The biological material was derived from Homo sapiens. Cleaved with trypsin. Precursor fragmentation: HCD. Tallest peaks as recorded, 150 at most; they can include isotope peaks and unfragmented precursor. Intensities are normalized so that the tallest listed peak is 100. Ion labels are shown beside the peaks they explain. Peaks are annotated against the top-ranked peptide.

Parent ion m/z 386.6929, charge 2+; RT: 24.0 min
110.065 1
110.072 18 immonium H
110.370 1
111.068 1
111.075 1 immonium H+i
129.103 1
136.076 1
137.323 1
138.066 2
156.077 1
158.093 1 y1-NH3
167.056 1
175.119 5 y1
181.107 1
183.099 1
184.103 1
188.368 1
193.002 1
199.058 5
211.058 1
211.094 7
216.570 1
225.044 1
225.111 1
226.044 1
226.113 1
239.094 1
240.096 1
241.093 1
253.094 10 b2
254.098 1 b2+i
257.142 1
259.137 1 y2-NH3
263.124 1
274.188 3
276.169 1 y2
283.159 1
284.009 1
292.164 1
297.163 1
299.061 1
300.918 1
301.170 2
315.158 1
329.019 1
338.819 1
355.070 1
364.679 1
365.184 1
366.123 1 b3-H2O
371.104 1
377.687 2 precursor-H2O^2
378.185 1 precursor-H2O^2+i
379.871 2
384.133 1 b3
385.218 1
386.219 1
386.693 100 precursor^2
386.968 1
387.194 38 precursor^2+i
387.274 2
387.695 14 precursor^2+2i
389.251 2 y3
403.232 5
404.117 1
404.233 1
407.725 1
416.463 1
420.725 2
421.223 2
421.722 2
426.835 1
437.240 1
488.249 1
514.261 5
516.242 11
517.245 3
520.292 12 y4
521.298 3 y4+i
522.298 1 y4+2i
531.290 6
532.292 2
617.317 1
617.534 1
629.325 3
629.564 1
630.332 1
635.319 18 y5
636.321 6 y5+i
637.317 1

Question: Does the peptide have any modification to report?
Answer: No.

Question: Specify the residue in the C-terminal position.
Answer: That is arginine (R).

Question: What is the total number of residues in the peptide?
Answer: Residues: 6.

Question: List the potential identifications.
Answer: HDMLTR
Match confidence: 0.98
Other possibilities: none found

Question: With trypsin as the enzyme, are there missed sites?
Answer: No, none.

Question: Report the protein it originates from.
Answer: RAD50-interacting protein 1 (RINT1, Q6NUQ1), residues 604 to 609.

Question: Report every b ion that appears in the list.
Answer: b2 and b3.

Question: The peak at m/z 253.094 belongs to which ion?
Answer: The ion at m/z 253.094 is b2, corresponding to the first 2 residues (HD), charge 1+.